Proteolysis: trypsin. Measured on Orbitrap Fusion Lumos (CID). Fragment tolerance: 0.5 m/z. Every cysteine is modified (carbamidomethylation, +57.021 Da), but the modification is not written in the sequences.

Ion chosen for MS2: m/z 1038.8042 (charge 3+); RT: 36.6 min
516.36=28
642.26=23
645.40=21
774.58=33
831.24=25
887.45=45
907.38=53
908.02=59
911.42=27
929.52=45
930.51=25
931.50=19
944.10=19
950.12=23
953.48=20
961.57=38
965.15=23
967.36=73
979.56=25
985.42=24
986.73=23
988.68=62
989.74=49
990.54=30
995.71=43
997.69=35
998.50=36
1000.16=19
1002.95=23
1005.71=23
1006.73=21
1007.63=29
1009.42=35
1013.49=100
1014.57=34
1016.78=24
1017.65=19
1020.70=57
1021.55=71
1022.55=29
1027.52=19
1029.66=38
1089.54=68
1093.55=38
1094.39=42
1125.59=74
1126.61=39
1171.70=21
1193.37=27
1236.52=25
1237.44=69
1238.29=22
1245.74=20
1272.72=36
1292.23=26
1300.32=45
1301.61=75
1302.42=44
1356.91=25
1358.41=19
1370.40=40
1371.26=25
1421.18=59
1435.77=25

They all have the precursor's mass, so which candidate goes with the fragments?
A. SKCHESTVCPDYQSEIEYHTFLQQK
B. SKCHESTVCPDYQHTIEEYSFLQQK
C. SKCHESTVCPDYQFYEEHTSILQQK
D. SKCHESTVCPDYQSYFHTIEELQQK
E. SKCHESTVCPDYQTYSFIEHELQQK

SKCHESTVCPDYQSYFHTIEELQQK, candidate D. Counting the matched b and y ions gives 16 for A, 15 for B, 15 for C, 22 for D and 17 for E.

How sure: 0.99
Explained peaks: y16²⁺ at 1013.49; b11 at 1301.61; y9 at 1125.59; y23³⁺ at 967.36; y20²⁺ at 1237.44; b9 at 1089.54; y8 at 988.68; y14²⁺ at 907.38; y8 M+1 at 989.74; b21²⁺ at 1300.32; b8 at 929.52; y7 at 887.45; b11 M+1 at 1302.42; b16²⁺ at 995.71; y22²⁺ at 1370.40; y9 M+1 at 1126.61; y17²⁺ at 1093.55; y10 at 1272.72; y6 at 774.58; y4 at 516.36; b8-H2O at 911.42; b22²⁺ at 1356.91; y11 at 1435.77; b8 M+1 at 930.51; b5 at 642.26; y15²⁺ at 965.15; y5 at 645.40